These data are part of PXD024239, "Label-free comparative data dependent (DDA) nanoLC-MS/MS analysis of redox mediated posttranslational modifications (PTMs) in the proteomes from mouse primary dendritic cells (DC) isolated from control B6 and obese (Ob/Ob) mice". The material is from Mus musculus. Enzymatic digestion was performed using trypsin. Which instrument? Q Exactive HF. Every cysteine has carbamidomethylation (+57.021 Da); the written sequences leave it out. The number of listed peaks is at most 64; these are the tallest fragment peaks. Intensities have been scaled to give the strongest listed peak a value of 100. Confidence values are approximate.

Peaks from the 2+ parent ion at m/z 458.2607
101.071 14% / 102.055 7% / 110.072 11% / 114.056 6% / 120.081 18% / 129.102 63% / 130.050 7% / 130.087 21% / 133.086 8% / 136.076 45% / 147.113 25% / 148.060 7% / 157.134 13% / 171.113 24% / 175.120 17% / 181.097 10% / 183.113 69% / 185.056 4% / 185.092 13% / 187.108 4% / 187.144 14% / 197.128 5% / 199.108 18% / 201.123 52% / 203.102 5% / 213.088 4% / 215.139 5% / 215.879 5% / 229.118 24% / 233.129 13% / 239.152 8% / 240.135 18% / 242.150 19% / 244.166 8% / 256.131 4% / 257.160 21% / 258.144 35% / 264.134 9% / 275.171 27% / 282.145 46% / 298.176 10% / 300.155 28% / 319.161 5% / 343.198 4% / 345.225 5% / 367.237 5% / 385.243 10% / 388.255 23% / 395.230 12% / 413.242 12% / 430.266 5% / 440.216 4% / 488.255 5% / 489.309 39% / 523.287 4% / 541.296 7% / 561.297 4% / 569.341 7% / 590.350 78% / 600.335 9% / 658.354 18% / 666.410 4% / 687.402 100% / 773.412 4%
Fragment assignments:
imm Q 101.07
y_1-H2O+ 129.10
y_1-NH3+ 130.09
y_1+ 147.11
a_2+ 201.12
b_2+ 229.12
y_2-H2O+ 257.16
y_2-NH3+ 258.14
y_2+ 275.17
int PTT-H2O 282.15
a_3+ 298.18
int PTT 300.16
int TLQ 343.20
y_3+ 388.26
int PTTLQ 541.30
y_5+ 590.35
y_6+ 687.40
Candidates:
1. LDPTTLQK (very high, 99%)
Mods: none; Chemical formula: C40H70N10O14; Monoisotopic mass: 914.5073 Da; Bonds covered: 5 of 7; From protein: Inositol 1,4,5-trisphosphate-gated calcium channel ITPR3 (Itpr3, P70227); Residues: 369-376; Measured neutral mass: 914.507 Da; Termini: one end was not made by the enzyme; Residues the ladder does not order: L1-D2